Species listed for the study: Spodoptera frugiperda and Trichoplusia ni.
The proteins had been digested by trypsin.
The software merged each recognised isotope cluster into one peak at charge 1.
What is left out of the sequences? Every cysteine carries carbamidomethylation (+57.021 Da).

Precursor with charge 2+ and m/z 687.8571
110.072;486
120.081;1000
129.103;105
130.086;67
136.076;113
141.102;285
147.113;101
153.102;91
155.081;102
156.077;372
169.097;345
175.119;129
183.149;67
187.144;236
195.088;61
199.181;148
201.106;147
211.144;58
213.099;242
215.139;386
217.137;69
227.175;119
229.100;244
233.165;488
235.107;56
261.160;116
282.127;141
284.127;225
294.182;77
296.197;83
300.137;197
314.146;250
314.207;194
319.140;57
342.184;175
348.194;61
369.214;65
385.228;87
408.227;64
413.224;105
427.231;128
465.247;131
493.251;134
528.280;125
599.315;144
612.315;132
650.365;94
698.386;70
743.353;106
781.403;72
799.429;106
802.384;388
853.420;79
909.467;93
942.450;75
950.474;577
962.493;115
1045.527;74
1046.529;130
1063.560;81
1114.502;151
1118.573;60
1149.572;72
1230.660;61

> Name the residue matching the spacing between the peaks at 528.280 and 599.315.
The gap is 71.035, which matches alanine (A), residue mass 71.037.

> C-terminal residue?
Histidine, symbol H.

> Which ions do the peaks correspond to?
| m/z | ion |
|---|---|
| 156.077 | y1 |
| 213.099 | y2 |
| 314.146 | y3 |
| 427.231 | y4 |
| 528.280 | y5 |
| 599.315 | y6 |
| 698.386 | y7 |
| 799.429 | y8 |
| 962.493 | y9 |
| 169.097 | b2 |
| 300.137 | b3 |
| 413.224 | b4 |
| 195.088 | y2-H2O |
| 282.127 | b3-H2O |
| 141.102 | a2 |
| 385.228 | a4 |
| 342.184 | PML internal |
| 110.072 | H immonium |
| 136.076 | Y immonium |

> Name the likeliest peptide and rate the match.
APMLYTVATLTGH 0.99

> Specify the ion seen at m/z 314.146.
What appears at m/z 314.146 is y3, namely the last 3 residues (TGH), charge 1+.

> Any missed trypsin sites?
No.

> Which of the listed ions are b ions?
b2, b3 and b4.